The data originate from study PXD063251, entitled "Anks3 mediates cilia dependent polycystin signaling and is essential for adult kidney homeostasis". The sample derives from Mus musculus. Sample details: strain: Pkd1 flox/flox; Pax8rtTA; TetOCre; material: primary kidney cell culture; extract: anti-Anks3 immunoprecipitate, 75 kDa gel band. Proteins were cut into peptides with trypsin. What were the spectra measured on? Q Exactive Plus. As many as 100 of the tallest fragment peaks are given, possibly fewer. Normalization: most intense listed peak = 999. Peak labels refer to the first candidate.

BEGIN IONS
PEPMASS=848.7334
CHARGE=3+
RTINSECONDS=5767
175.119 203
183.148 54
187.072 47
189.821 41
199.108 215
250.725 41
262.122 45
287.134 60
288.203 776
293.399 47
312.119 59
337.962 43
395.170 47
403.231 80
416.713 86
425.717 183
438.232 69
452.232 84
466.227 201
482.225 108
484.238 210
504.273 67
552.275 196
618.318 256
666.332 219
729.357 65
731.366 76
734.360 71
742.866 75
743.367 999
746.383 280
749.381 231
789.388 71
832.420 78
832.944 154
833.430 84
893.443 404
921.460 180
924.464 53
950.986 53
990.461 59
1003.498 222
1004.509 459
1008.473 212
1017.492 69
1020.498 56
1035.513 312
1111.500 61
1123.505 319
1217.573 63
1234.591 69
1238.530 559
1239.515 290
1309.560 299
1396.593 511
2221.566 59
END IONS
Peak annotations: 175.119 -> y1; 187.072 -> int. AD; 199.108 -> b2; 287.134 -> int. TAN; 288.203 -> y2; 403.231 -> y3; 438.232 -> int. PPATA; 466.227 -> b5-18; 484.238 -> b5; 504.273 -> y4; 552.275 -> int. PPATAN; 618.318 -> y5; 729.357 -> y6-17; 731.366 -> b8-18; 746.383 -> y6; 749.381 -> b8; 832.420 -> b9-18; 893.443 -> y7; 921.460 -> b10; 990.461 -> y8-18; 1008.473 -> y8; 1017.492 -> b11-18; 1035.513 -> b11; 1123.505 -> y9; 1238.530 -> y10; 1309.560 -> y11; 1396.593 -> y12
Ranking:
- TPPSTPPATANLSADDDFQNTDLR - 99%
Mods: none | Molecular formula: C107H166N30O42 | Precursor mass error: +0.3 ppm | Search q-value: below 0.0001 | Protein's organism: Mus musculus | Observed mass: 2543.178 Da